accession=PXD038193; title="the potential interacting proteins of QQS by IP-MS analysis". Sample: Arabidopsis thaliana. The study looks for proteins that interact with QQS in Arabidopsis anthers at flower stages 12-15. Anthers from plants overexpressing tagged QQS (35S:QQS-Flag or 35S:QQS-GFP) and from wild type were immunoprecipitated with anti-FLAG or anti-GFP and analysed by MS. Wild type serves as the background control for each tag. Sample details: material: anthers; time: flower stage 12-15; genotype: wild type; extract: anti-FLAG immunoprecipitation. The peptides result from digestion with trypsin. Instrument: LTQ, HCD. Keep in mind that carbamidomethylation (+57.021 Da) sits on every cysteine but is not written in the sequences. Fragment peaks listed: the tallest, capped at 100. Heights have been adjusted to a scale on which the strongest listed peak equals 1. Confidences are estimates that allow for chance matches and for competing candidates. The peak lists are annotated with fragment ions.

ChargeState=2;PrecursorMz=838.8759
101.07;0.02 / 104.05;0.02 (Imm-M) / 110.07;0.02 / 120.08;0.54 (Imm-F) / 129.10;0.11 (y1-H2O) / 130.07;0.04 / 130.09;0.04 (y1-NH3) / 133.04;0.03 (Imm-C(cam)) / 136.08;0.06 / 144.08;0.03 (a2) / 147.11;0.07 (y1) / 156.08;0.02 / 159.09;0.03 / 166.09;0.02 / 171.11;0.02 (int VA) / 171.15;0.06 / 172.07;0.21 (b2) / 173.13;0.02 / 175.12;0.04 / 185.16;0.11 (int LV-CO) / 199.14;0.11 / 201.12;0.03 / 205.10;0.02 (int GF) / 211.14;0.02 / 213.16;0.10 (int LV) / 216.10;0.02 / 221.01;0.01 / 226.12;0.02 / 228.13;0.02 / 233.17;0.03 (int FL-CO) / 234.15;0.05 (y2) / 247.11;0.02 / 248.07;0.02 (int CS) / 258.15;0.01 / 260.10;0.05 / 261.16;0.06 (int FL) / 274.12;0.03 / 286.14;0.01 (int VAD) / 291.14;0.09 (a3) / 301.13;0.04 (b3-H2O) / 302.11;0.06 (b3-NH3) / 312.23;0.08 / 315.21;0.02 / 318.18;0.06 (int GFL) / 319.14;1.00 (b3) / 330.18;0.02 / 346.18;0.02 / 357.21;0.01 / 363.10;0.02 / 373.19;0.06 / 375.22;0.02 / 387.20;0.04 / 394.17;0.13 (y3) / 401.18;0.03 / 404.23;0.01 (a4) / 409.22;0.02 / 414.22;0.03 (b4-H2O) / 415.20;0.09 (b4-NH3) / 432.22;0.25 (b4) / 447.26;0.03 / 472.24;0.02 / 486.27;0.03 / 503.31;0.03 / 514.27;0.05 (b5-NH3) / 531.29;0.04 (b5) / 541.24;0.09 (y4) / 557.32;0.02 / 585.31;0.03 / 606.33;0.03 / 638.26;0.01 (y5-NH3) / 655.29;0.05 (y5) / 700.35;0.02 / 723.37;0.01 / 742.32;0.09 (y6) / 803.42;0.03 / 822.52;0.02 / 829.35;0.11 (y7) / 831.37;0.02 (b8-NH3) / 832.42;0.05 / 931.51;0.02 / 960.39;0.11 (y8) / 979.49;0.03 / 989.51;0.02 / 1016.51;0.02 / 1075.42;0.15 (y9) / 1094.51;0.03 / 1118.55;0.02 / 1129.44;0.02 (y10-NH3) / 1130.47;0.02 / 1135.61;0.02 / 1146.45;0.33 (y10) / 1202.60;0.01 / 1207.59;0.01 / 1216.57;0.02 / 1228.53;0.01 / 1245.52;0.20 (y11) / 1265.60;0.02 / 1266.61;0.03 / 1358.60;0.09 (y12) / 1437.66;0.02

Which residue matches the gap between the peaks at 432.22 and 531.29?
Between the peaks lies a gap of 99.07, matching valine (V), for which the residue mass is 99.07.

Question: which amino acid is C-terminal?
Lysine [K].

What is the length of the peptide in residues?
It contains 15 residues.

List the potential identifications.
* NGFLVADMSSNFCSK | 99%

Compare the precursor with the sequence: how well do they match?
m/z calculated: 838.8740. Resulting error: +2.3 ppm.